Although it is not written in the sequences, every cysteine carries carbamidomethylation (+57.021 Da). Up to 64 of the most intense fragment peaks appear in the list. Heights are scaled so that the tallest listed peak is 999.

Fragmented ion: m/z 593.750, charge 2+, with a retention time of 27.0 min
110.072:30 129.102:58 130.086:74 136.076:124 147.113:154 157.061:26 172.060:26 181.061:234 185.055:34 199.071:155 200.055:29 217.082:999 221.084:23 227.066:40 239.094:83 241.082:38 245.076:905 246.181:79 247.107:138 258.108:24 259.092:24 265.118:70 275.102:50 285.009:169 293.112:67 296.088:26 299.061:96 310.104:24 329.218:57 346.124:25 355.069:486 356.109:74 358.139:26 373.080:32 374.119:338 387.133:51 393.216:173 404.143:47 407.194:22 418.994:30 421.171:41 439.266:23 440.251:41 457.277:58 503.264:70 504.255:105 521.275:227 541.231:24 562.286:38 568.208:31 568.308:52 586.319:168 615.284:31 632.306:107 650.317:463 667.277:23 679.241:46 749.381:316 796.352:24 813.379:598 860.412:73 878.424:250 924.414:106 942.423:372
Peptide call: DEEYEQM(+15.99)VK
Match probability: 99%
Could also be: none
Calculated monoisotopic mass: 1185.4860 Da
Intensity explained: 74%
Source protein: NF-kappa-B inhibitor alpha (NFKBIA, P25963)
Location: 39-47
Precursor neutral mass: 1185.485 Da
Fragment assignments: y1-H2O at 129.102, y1-NH3 at 130.086, Y immonium at 136.076, y1 at 147.113, a2 at 217.082, b2-H2O at 227.066, internal EE-H2O at 241.082, b2 at 245.076, y2 at 246.181, internal EQ at 258.108, internal EE at 259.092, internal EY-CO at 265.118, internal EY-H2O at 275.102, internal EY at 293.112, y3-CH4SO at 329.218, a3 at 346.124, b3-H2O at 356.109, b3 at 374.119, y3 at 393.216, y6^2+ at 407.194, internal YEQ at 421.171, y4-CH4SO at 457.277, y4-H2O at 503.264, y4 at 521.275, internal YEQM(+15.99) at 568.208, y5-CH4SO at 586.319, y5-H2O at 632.306, y5 at 650.317, y6-CH4SO at 749.381, y6-NH3 at 796.352, y6 at 813.379, y7-CH4SO at 878.424, y7-H2O at 924.414, y7 at 942.423

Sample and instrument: The specimen is from Homo sapiens. The enzyme used for digestion was trypsin. Precursor fragmentation: HCD.